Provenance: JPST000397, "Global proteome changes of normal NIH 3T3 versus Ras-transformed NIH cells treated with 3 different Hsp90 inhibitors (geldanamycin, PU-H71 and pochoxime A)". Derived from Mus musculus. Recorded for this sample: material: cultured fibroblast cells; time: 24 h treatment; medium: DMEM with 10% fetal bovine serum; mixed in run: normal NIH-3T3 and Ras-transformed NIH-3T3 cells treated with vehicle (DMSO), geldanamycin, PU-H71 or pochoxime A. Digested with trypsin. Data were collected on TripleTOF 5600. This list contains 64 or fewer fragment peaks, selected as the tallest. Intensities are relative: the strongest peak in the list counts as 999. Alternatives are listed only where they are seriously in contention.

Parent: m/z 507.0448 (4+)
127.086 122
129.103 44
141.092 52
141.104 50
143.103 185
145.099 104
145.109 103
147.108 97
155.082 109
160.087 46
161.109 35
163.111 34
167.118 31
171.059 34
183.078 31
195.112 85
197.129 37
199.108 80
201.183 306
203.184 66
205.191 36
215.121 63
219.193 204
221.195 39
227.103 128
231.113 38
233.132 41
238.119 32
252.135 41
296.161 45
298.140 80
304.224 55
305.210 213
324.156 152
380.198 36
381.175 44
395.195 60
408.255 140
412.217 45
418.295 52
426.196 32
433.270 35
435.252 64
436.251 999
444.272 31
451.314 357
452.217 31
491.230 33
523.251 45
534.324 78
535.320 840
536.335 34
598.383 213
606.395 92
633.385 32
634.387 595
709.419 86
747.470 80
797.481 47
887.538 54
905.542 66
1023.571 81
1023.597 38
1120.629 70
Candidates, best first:
- [iTRAQ8plex]-MVVITGPPEAQFK[iTRAQ8plex] (confident)
Mods: an iTRAQ 8-plex tag on the N-terminus and an iTRAQ 8-plex tag on K13; Calculated mass: 2024.1590 Da; Share of listed intensity explained: 68%; Bond coverage: 9 of 12; Precursor neutral mass: 2024.150 Da; Order not shown by the fragments: T5-G6, P8-E9, A10-Q11
Fragment matches: 451.31 is y1, 598.38 is y2, 797.48 is y4, 1023.57 is y6, 1120.63 is y7, 436.25 is b1, 535.32 is b2, 634.39 is b3, 747.47 is b4, 905.54 is b6, 709.42 is y3-NH3, 887.54 is b6-H2O, 408.26 is a1, 606.40 is a3, 127.09 is internal GP-CO, 155.08 is internal GP, 167.12 is internal PP-CO, 195.11 is internal PP, 199.11 is internal PE-CO, 227.10 is internal PE, 252.14 is internal GPP, 298.14 is internal PEA, 324.16 is internal PPE, 381.18 is internal GPPE, 426.20 is internal PEAQ, 523.25 is internal PPEAQ, 305.21 is intact tag